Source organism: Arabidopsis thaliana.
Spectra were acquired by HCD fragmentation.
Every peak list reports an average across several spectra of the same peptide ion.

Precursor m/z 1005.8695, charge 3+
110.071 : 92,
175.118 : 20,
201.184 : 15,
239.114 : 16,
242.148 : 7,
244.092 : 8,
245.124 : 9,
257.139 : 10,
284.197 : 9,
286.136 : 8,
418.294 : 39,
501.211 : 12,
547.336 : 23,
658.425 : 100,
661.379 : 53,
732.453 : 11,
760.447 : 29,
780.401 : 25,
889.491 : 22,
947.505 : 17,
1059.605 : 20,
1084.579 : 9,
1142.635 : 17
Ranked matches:
  [iTRAQ8plex]-IENVEGLTHFDEILQEADGIILSR [0.90]
Molecular formula: C126[13C]7H215N34[15N]O44; Theoretical neutral mass: 3014.5867 Da; Order not shown by the fragments: G6-L7, T8-D11, E12-D18, G19-S23
Peak assignments: 658.43 = y6, 110.07 = Imm-H, 661.38 = b3, 418.29 = b1, 760.45 = b4, 780.40 = b11 2+, 547.34 = b2, 889.49 = b5, 1059.61 = b7, 175.12 = y1, 1142.64 = b8-H2O, 239.11 = int(TH), 501.21 = int(THFD), 732.45 = a4, 245.12 = y2-NH3, 284.20 = int(GII), 244.09 = int(EN), 286.14 = int(VEG), 242.15 = int(LQ)